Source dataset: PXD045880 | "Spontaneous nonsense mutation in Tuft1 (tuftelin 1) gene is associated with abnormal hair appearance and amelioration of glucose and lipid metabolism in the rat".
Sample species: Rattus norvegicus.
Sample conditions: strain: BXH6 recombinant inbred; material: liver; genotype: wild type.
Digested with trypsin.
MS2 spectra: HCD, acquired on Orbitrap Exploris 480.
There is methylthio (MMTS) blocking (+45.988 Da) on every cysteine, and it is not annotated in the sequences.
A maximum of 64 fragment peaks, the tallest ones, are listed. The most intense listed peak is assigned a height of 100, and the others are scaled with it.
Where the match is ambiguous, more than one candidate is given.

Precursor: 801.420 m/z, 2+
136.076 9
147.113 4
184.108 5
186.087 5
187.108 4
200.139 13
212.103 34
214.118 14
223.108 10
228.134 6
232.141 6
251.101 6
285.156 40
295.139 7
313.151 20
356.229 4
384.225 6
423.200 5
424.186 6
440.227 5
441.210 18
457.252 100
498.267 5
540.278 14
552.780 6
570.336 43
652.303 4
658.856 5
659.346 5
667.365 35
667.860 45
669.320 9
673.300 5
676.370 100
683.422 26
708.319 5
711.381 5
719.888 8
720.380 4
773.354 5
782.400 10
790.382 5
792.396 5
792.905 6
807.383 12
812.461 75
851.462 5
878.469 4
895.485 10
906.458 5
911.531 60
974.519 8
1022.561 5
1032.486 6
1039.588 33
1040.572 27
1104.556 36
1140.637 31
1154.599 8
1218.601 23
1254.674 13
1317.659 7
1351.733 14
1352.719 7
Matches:
1) YSPNTQVEILPQGR (high, 99%)
Modifications: none | Molecular formula: C70H112N20O23 | Monoisotopic mass: 1600.8209 Da | Cleavages seen: 11 of 13 | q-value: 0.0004 | Neutral mass: 1600.825 Da
Annotation: [(232.141, "y2"), (457.252, "y4"), (570.336, "y5"), (683.422, "y6"), (812.461, "y7"), (911.531, "y8"), (1039.588, "y9"), (1140.637, "y10"), (1254.674, "y11"), (1351.733, "y12"), (676.370, "y12²⁺"), (719.888, "y13²⁺"), (251.101, "b2"), (790.382, "b7"), (440.227, "y4-NH3"), (1022.561, "y9-NH3"), (667.365, "y12-H2O²⁺"), (667.860, "y12-NH3²⁺"), (711.381, "y13-NH3²⁺"), (673.300, "b6-H2O"), (773.354, "b7-NH3"), (223.108, "a2"), (792.905, "parent-NH3²⁺"), (184.108, "int PN-CO"), (186.087, "int QG"), (200.139, "int QV-CO"), (212.103, "int PN"), (228.134, "int QV"), (295.139, "int PNT-H2O"), (313.151, "int PNT"), (441.210, "int PNTQ"), (540.278, "int PNTQV"), (669.320, "int PNTQVE"), (136.076, "imm Y")]